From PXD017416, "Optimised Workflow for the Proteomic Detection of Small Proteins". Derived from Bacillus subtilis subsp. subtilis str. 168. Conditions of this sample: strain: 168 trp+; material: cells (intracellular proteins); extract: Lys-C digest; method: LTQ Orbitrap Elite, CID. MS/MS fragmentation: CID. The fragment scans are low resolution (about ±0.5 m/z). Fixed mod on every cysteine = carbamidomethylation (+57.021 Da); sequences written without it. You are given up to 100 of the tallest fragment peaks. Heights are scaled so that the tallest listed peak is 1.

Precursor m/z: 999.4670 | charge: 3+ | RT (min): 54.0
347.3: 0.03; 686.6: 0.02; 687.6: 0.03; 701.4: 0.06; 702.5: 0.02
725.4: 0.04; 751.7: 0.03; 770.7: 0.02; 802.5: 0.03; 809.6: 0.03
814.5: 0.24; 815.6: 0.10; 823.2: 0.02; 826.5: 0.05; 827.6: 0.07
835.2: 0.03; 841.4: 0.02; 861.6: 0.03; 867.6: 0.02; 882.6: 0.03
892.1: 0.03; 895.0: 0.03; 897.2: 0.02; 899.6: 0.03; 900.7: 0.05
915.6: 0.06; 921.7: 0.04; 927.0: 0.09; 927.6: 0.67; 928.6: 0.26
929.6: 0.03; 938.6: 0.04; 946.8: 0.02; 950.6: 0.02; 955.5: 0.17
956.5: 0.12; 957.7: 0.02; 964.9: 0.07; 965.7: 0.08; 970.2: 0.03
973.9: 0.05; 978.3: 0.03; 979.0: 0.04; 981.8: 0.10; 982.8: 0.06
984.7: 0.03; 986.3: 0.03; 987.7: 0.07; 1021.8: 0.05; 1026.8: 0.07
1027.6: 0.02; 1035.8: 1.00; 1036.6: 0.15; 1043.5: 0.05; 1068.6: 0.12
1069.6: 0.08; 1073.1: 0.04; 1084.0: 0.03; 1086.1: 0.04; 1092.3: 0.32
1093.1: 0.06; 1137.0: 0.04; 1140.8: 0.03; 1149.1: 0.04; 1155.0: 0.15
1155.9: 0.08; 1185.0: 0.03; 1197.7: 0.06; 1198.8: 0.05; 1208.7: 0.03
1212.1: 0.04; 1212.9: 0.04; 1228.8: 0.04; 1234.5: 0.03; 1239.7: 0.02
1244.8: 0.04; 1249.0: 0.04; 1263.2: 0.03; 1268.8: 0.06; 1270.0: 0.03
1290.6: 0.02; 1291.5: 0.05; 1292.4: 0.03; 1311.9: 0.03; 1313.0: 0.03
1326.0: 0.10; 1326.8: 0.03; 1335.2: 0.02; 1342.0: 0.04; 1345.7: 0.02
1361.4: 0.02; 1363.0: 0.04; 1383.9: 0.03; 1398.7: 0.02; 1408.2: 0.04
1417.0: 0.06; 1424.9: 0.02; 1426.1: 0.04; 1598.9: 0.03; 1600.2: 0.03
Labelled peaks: 347.3 -> y3 | 725.4 -> y6 | 826.5 -> y7 | 955.5 -> y8 | 1068.6 -> y9 | 1197.7 -> y10 | 1598.9 -> y14 | 1035.8 -> y18^2+ | 1092.3 -> y19^2+ | 701.4 -> b6 | 814.5 -> b7 | 927.6 -> b8 | 1398.7 -> b12 | 1086.1 -> b19^2+ | 1326.0 -> b23^2+ | 702.5 -> b6 isotope | 815.6 -> b7 isotope | 928.6 -> b8 isotope | 956.5 -> y8 isotope | 1069.6 -> y9 isotope | 1198.8 -> y10 isotope
Candidate: DRNDSIILPCDVTNDAEIETCFASIK
Match confidence: 99%
Modifications: only the fixed ones | Cleavages seen: 10 of 25 | Protein match: Enoyl-[acyl-carrier-protein] reductase [NADH] FabI (fabI, P54616) | Protein's organism: Bacillus subtilis | Measured neutral mass: 2995.379 Da | Termini: one end was not made by the enzyme